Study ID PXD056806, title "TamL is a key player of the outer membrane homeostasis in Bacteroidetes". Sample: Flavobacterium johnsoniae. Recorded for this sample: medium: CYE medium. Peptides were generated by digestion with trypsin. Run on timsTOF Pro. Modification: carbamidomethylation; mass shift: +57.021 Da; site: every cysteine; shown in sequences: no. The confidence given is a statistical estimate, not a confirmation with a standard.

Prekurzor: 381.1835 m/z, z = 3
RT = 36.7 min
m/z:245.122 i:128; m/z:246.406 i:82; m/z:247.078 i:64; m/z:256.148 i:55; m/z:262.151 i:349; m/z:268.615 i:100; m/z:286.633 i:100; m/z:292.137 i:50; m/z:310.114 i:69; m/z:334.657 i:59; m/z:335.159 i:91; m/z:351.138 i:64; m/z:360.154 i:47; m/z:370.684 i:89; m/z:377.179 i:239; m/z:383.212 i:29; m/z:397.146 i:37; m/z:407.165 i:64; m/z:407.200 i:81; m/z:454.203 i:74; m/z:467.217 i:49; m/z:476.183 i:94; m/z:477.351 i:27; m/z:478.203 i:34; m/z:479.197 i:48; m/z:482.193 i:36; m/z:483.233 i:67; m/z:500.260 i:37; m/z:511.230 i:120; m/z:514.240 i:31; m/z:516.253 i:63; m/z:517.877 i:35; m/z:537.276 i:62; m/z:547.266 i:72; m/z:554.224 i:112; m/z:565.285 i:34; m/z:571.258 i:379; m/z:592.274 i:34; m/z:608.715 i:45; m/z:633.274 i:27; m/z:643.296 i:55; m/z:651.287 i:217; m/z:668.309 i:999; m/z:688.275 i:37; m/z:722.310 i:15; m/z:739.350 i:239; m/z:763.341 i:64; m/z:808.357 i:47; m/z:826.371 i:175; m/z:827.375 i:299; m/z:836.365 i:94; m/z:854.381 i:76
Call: FAPSAPGHDSR
Estimated probability: 0.99
Monoisotopic mass: 1140.5312 Da | Precursor mass error: -2.2 ppm | Intensity explained: 59% | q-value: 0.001 | Source protein: Cell envelope biogenesis protein OmpA (BKM63_04650, A0A1J7CPQ2) | Residues: 100-110 | Residues the ladder does not order: F1-P3, S10-R11
Fragment ions:
262.151 → y2
377.179 → y3
514.240 → y4
571.258 → y5
668.309 → y6
334.657 → y6++
739.350 → y7
826.371 → y8
245.122 → y2-NH3
360.154 → y3-NH3
554.224 → y5-NH3
651.287 → y6-NH3
722.310 → y7-NH3
808.357 → y8-H2O
310.114 → int GHD
397.146 → int GHDS
407.165 → int PGHD
547.266 → int PSAPGH